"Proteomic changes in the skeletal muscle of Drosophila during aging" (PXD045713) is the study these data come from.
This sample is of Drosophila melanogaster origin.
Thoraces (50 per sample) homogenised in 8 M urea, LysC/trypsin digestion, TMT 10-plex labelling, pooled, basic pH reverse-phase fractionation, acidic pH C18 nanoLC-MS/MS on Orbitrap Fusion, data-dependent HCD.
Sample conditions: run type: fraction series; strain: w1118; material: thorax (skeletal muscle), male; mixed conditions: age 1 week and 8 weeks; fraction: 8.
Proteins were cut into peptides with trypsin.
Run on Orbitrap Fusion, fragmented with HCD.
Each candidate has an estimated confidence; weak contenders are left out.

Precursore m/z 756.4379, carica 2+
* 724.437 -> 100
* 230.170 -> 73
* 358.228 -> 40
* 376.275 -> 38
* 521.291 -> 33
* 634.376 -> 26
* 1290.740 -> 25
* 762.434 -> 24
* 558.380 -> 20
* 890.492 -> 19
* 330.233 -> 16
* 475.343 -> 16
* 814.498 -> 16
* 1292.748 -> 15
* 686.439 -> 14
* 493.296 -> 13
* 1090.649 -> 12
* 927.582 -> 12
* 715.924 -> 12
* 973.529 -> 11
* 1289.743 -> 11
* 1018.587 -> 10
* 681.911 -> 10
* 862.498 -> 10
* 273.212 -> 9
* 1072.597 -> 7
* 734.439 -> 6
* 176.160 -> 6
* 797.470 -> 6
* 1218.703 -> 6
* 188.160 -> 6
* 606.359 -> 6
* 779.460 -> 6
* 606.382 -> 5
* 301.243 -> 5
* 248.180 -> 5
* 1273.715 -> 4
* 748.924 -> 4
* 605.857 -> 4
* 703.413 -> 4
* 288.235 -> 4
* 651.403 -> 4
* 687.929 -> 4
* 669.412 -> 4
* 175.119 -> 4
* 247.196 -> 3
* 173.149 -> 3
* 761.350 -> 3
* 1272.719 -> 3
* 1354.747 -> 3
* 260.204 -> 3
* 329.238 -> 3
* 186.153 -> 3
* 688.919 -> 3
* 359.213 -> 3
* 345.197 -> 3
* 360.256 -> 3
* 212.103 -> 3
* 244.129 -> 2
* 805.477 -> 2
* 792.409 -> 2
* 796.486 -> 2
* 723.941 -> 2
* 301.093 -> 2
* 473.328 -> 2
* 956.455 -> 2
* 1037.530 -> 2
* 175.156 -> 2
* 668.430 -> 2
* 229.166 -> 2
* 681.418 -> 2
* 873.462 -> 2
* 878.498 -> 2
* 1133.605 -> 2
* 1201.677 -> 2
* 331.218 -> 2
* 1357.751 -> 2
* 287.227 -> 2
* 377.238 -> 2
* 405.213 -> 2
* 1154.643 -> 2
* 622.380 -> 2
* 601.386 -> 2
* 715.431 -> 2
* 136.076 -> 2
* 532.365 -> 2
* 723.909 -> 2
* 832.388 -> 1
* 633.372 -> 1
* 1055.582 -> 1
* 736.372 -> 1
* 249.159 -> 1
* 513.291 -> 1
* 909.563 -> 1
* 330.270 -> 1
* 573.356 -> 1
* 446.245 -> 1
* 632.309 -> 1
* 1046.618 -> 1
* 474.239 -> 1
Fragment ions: 724.44: precursor-64^2; 230.17: cleaved tag; 358.23: b1; 376.28: y1; 521.29: b2; 634.38: b3; 762.43: b4; 558.38: y3-64; 890.49: b5; 330.23: a1; 475.34: y2; 814.50: y5-64; 686.44: y4-64; 493.30: a2; 1090.65: y7-64; 927.58: y6-64; 973.53: b6-64; 862.50: a5; 1072.60: b7-64; 734.44: a4; 606.38: a3; 1037.53: b6; 873.46: b5-17; 878.50: y5; 405.21: internal YLQ; 1154.64: y7; 622.38: y3; 136.08: Y immonium
Sequences that fit:
  (+229.16)-QYLQQM(+15.99)VK(+229.16) | near certain, 99%
Formula: C62[13C]8H116N14[15N]2O18S
Bonds covered: 7 of 7
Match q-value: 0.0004
Organism: Drosophila melanogaster
Observed mass: 1510.861 Da